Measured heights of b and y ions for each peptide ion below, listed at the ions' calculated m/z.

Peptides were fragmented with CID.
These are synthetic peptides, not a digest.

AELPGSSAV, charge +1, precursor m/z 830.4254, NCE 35
276.16(1) [y(3)]
363.19(1) [y(4)]
411.22(1) [b(4)]
420.21(1) [y(5)]
468.25(1) [b(5)]
517.26(100) [y(6)]
555.28(7) [b(6)]
630.35(18) [y(7)]
642.31(13) [b(7)]
713.35(22) [b(8)]

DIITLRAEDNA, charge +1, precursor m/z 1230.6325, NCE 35
342.20(1) [b(3)]
443.25(1) [b(4)]
448.17(1) [y(4)]
519.20(1) [y(5)]
556.33(1) [b(5)]
675.31(1) [y(6)]
712.44(4) [b(6)]
783.47(1) [b(7)]
788.39(1) [y(7)]
889.44(1) [y(8)]
912.51(22) [b(8)]
1002.52(1) [y(9)]
1027.54(100) [b(9)]
1115.61(34) [y(10)]
1141.58(6) [b(10)]

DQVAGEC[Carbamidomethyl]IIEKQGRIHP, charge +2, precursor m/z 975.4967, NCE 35
343.16(2) [b(3)]
366.21(1) [y(3)]
414.20(1) [b(4)]
471.22(1) [b(5)]
522.31(1) [y(4)]
539.31(1) [y(9) 2+]
579.34(5) [y(5)]
595.85(1) [y(10) 2+]
600.26(3) [b(6)]
622.30(1) [b(11) 2+]
675.87(2) [y(11) 2+]
686.33(1) [b(12) 2+]
707.39(6) [y(6)]
740.39(1) [y(12) 2+]
760.29(1) [b(7)]
768.90(2) [y(13) 2+]
792.89(1) [b(14) 2+]
804.42(3) [y(14) 2+]
835.49(10) [y(7)]
849.44(7) [b(15) 2+]
853.95(8) [y(15) 2+]
873.38(3) [b(8)]
917.97(100) [b(16) 2+]
917.98(100) [y(16) 2+]
964.53(5) [y(8)]
986.46(3) [b(9)]
1077.62(5) [y(9)]
1115.50(4) [b(10)]
1190.70(1) [y(10)]
1243.60(1) [b(11)]
1350.73(4) [y(11)]
1371.66(2) [b(12)]
1428.68(1) [b(13)]
1479.77(1) [y(12)]
1536.80(1) [y(13)]
1584.78(2) [b(14)]
1607.83(2) [y(14)]
1697.86(4) [b(15)]
1706.90(1) [y(15)]
1834.92(1) [b(16)]
1834.96(1) [y(16)]

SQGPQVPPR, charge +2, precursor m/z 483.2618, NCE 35
175.12(6) [y(1)]
216.10(16) [b(2)]
272.17(9) [y(2)]
273.12(8) [b(3)]
347.21(11) [y(6) 2+]
369.22(100) [y(3)]
370.17(10) [b(4)]
375.72(35) [y(7) 2+]
439.75(3) [y(8) 2+]
468.29(59) [y(4)]
596.35(2) [y(5)]
597.30(14) [b(6)]
693.40(6) [y(6)]
694.35(9) [b(7)]
750.43(26) [y(7)]
791.40(1) [b(8)]
878.48(1) [y(8)]

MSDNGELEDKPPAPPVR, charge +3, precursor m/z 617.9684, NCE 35
175.12(1) [y(1)]
186.12(1) [y(3) 2+]
219.08(4) [b(2)]
234.65(2) [y(4) 2+]
274.19(1) [y(2)]
318.70(4) [y(6) 2+]
334.11(2) [b(3)]
367.22(42) [y(7) 2+]
371.24(2) [y(3)]
431.27(9) [y(8) 2+]
448.15(2) [b(4)]
468.29(18) [y(4)]
488.78(9) [y(9) 2+]
505.17(2) [b(5)]
539.33(5) [y(5)]
553.30(9) [y(10) 2+]
560.23(1) [b(10) 2+]
608.76(8) [b(11) 2+]
609.85(17) [y(11) 2+]
634.21(2) [b(6)]
636.38(27) [y(6)]
657.29(1) [b(12) 2+]
674.37(6) [y(12) 2+]
692.81(5) [b(13) 2+]
702.88(21) [y(13) 2+]
733.44(17) [y(7)]
741.33(1) [b(14) 2+]
747.30(3) [b(7)]
759.90(21) [y(14) 2+]
839.39(1) [b(16) 2+]
861.53(100) [y(8)]
876.34(3) [b(8)]
976.56(1) [y(9)]
991.37(6) [b(9)]
1105.60(1) [y(10)]
1119.46(9) [b(10)]
1216.52(1) [b(11)]
1218.68(1) [y(11)]
1384.60(1) [b(13)]

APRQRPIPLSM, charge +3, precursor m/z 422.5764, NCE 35
150.06(14) [y(1)]
169.10(1) [b(2)]
227.13(2) [b(4) 2+]
237.09(13) [y(2)]
305.18(1) [b(5) 2+]
325.20(1) [b(3)]
350.17(2) [y(3)]
407.24(6) [y(7) 2+]
410.25(21) [b(7) 2+]
447.23(3) [y(4)]
453.26(1) [b(4)]
471.27(1) [y(8) 2+]
515.32(47) [b(9) 2+]
558.84(100) [b(10) 2+]
609.36(1) [b(5)]
657.36(1) [y(6)]
706.41(1) [b(6)]
941.52(1) [y(8)]
1097.62(1) [y(9)]

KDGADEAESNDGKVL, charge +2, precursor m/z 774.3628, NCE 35
231.17(1) [y(2)]
244.13(2) [b(2)]
301.15(1) [b(3)]
344.15(1) [b(7) 2+]
359.27(2) [y(3)]
372.19(2) [b(4)]
408.67(1) [b(8) 2+]
416.29(6) [y(4)]
431.22(1) [y(8) 2+]
452.19(1) [b(9) 2+]
487.21(10) [b(5)]
509.21(1) [b(10) 2+]
531.26(1) [y(10) 2+]
531.31(1) [y(5)]
566.72(1) [b(11) 2+]
595.23(1) [b(12) 2+]
616.26(6) [b(6)]
645.36(2) [y(6)]
659.28(13) [b(13) 2+]
687.29(8) [b(7)]
708.82(100) [b(14) 2+]
732.39(10) [y(7)]
816.34(18) [b(8)]
861.43(3) [y(8)]
903.37(4) [b(9)]
932.47(6) [y(9)]
1017.41(4) [b(10)]
1061.51(9) [y(10)]
1132.44(25) [b(11)]
1176.54(2) [y(11)]
1189.46(14) [b(12)]
1247.57(1) [y(12)]
1304.60(6) [y(13)]
1317.56(7) [b(13)]
1419.62(6) [y(14)]

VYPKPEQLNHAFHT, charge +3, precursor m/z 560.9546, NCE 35
257.12(1) [y(2)]
263.14(7) [b(2)]
293.17(1) [b(5) 2+]
306.65(1) [y(5) 2+]
360.19(1) [b(3)]
363.67(1) [y(6) 2+]
404.19(1) [y(3)]
420.21(1) [y(7) 2+]
421.72(1) [b(7) 2+]
475.23(3) [y(4)]
478.27(3) [b(8) 2+]
484.24(2) [y(8) 2+]
488.29(1) [b(4)]
535.29(1) [b(9) 2+]
548.76(6) [y(9) 2+]
597.29(11) [y(10) 2+]
603.82(1) [b(10) 2+]
612.29(1) [y(5)]
639.34(1) [b(11) 2+]
661.34(1) [y(11) 2+]
709.86(100) [y(12) 2+]
712.87(2) [b(12) 2+]
714.38(1) [b(6)]
726.33(2) [y(6)]
781.40(4) [b(13) 2+]
791.39(6) [y(13) 2+]
839.42(1) [y(7)]
842.44(1) [b(7)]
955.52(1) [b(8)]
967.47(1) [y(8)]
1069.57(1) [b(9)]
1096.52(1) [y(9)]
1193.57(2) [y(10)]

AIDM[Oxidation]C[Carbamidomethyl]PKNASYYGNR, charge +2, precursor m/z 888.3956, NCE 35
289.16(1) [y(2)]
300.16(2) [b(3)]
346.18(5) [y(3)]
416.69(1) [b(7) 2+]
447.19(2) [b(4)]
509.23(13) [b(9) 2+]
509.25(13) [y(4)]
536.76(2) [y(9) 2+]
585.29(7) [y(10) 2+]
607.22(8) [b(5)]
665.30(12) [y(11) 2+]
672.31(12) [y(5)]
704.27(1) [b(6)]
715.81(2) [b(12) 2+]
738.82(100) [y(12) 2+]
744.32(1) [b(13) 2+]
759.34(21) [y(6)]
796.34(41) [y(13) 2+]
801.34(1) [b(14) 2+]
830.38(25) [y(7)]
832.37(5) [b(7)]
852.88(5) [y(14) 2+]
944.42(29) [y(8)]
946.41(6) [b(8)]
1017.45(5) [b(9)]
1072.52(5) [y(9)]
1104.48(2) [b(10)]
1169.57(74) [y(10)]
1267.54(3) [b(11)]
1329.60(9) [y(11)]
1430.61(4) [b(12)]
1476.64(1) [y(12)]
1487.63(1) [b(13)]
1591.66(2) [y(13)]
1601.67(3) [b(14)]

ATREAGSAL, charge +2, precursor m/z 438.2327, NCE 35
132.10(18) [y(1)]
173.09(3) [b(2)]
203.14(38) [y(2)]
229.62(1) [b(4) 2+]
265.14(1) [b(5) 2+]
290.17(6) [y(3)]
293.65(1) [b(6) 2+]
329.19(13) [b(3)]
337.17(6) [b(7) 2+]
347.19(12) [y(4)]
352.19(1) [y(7) 2+]
372.69(87) [b(8) 2+]
402.71(2) [y(8) 2+]
418.23(4) [y(5)]
458.24(9) [b(4)]
529.27(27) [b(5)]
547.27(2) [y(6)]
586.29(15) [b(6)]
673.33(69) [b(7)]
703.37(9) [y(7)]
744.36(100) [b(8)]
804.42(1) [y(8)]

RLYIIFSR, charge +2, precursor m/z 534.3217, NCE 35
175.12(31) [y(1)]
262.15(7) [y(2)]
270.19(6) [b(2)]
318.20(1) [y(5) 2+]
330.22(1) [b(5) 2+]
403.75(3) [b(6) 2+]
409.22(16) [y(3)]
433.26(12) [b(3)]
447.27(2) [b(7) 2+]
456.27(1) [y(7) 2+]
522.30(22) [y(4)]
546.34(31) [b(4)]
635.39(24) [y(5)]
659.42(100) [b(5)]
798.45(67) [y(6)]
806.49(72) [b(6)]
893.52(61) [b(7)]
911.53(96) [y(7)]

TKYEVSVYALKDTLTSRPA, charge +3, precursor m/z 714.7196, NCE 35
197.11(1) [b(3) 2+]
230.15(5) [b(2)]
266.15(1) [y(5) 2+]
311.17(1) [b(5) 2+]
322.69(1) [y(6) 2+]
343.21(1) [y(3)]
373.21(1) [y(7) 2+]
393.21(4) [b(3)]
404.22(1) [b(7) 2+]
430.24(3) [y(4)]
485.75(1) [b(8) 2+]
494.77(3) [y(9) 2+]
521.27(1) [b(9) 2+]
522.26(2) [b(4)]
531.29(11) [y(5)]
551.32(2) [y(10) 2+]
577.81(1) [b(10) 2+]
586.84(2) [y(11) 2+]
621.32(4) [b(5)]
641.86(1) [b(11) 2+]
644.37(5) [y(6)]
668.37(7) [y(12) 2+]
699.37(3) [b(12) 2+]
708.36(1) [b(6)]
717.90(1) [y(13) 2+]
745.42(9) [y(7)]
749.89(4) [b(13) 2+]
761.42(19) [y(14) 2+]
806.44(8) [b(14) 2+]
807.42(4) [b(7)]
810.95(18) [y(15) 2+]
856.96(3) [b(15) 2+]
860.45(21) [y(8)]
875.47(35) [y(16) 2+]
900.47(1) [b(16) 2+]
957.00(100) [y(17) 2+]
970.49(3) [b(8)]
978.53(16) [b(17) 2+]
988.54(6) [y(9)]
1021.05(1) [y(18) 2+]
1041.53(3) [b(9)]
1101.63(2) [y(10)]
1154.61(6) [b(10)]
1172.66(2) [y(11)]
1282.70(1) [b(11)]
1335.73(2) [y(12)]
1397.73(1) [b(12)]
1434.80(1) [y(13)]
1498.78(1) [b(13)]
1521.83(1) [y(14)]
1611.86(1) [b(14)]
1620.90(1) [y(15)]
1749.94(1) [y(16)]

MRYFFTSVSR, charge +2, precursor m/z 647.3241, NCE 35
262.15(5) [y(2)]
275.15(2) [y(5) 2+]
288.15(22) [b(2)]
361.22(5) [y(3)]
373.18(1) [b(5) 2+]
422.22(1) [y(7) 2+]
448.25(12) [y(4)]
451.21(4) [b(3)]
467.22(1) [b(7) 2+]
549.30(29) [y(5)]
560.27(3) [b(9) 2+]
581.80(12) [y(9) 2+]
598.28(8) [b(4)]
696.37(39) [y(6)]
745.35(14) [b(5)]
843.44(48) [y(7)]
846.40(9) [b(6)]
933.43(15) [b(7)]
1006.50(100) [y(8)]
1032.50(27) [b(8)]
1119.53(25) [b(9)]

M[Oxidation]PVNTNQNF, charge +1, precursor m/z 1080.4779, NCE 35
344.16(6) [b(3)]
408.19(5) [y(3)]
458.21(28) [b(4)]
522.23(7) [y(4)]
559.25(19) [b(5)]
623.28(6) [y(5)]
673.30(15) [b(6)]
737.32(100) [y(6)]
801.36(34) [b(7)]
836.39(25) [y(7)]
915.40(36) [b(8)]
933.44(7) [y(8)]